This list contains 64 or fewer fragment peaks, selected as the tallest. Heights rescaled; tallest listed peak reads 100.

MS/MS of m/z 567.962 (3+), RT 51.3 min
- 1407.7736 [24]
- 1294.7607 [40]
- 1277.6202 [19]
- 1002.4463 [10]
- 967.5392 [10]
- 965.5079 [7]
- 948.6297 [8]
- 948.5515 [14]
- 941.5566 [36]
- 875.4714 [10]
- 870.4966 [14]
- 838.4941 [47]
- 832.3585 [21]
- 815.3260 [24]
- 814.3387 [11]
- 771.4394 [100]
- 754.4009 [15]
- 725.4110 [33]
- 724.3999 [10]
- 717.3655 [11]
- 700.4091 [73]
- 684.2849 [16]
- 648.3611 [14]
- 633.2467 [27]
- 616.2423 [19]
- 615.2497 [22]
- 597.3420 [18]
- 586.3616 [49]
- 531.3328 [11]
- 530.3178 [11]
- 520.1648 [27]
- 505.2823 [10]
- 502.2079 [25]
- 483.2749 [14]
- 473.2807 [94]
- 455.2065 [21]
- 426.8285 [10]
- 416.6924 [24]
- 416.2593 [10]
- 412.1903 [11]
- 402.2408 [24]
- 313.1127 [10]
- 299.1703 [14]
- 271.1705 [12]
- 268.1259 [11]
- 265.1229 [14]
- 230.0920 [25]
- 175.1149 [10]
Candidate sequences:
1) QC[Carbamidomethyl]SSGLQAVANIAGGIR, probability 0.90
Modifications: carbamidomethylation on C2
Formula: C69H120N24O24S
Calculated monoisotopic mass: 1700.8628 Da
Cleavages seen: 7 of 16
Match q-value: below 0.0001
Observed mass: 1700.864 Da
Order not shown by the fragments: Q1-Q7, G14-R17
Ions assigned: y8 (771.4394) | y5 (473.2807) | y7 (700.4091) | y6 (586.3616) | y10 (941.5566) | y4 (402.2408) | b8-NH3 (815.3260) | b6-H2O (615.2497) | b8 (832.3585) | b6-NH3 (616.2423) | internal GLQ (299.1703) | b8-H2O (814.3387)

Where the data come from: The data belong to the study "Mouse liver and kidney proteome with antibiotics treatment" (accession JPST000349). The sample material stems from Mus musculus. The proteins were cleaved with trypsin. MS used: TripleTOF 5600.